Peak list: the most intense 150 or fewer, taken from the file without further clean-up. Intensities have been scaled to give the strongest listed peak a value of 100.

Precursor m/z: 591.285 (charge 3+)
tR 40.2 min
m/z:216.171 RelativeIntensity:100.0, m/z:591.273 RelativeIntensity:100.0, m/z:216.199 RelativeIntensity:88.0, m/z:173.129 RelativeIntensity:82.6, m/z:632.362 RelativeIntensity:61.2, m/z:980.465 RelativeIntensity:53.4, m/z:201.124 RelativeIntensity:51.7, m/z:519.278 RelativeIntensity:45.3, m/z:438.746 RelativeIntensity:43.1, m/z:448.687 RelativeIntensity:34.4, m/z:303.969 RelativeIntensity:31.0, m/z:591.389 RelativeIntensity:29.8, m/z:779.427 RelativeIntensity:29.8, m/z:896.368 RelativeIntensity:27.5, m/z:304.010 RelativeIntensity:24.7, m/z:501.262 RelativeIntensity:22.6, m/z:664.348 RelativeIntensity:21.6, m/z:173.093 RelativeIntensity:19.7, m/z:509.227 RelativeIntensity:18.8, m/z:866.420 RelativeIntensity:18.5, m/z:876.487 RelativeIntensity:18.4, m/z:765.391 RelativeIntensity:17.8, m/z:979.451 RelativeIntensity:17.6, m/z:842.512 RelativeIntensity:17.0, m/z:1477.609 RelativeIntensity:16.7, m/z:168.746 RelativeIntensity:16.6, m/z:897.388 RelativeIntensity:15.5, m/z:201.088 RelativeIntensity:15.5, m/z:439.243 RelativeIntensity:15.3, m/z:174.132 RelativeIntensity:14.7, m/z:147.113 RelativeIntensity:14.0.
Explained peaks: [(147.113, "y(1)"), (519.278, "y(5)"), (632.362, "y(6)"), (779.427, "y(7)"), (876.487, "y(8)"), (438.746, "y(8)^2"), (509.227, "b(4)"), (896.368, "b(8)"), (448.687, "b(8)^2"), (439.243, "y(8)^2 13C")]
Best match: SHHFASNDPFISTSPK
Assignment confidence: 90%
Alternatives: none found
Modified residues: none | Share of listed intensity explained: 28% | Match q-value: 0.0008 | Measured neutral mass: 1770.833 Da

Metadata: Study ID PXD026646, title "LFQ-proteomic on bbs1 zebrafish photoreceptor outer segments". Species: Danio rerio. The sample: material: photoreceptor outer segments (retina); genotype: bbs1 knockout; time: adult, 5 months; extract: sucrose gradient enriched outer segments. Enzymatic digestion was performed using trypsin. The measurements used Q Exactive HF as the mass spectrometer and HCD for fragmentation.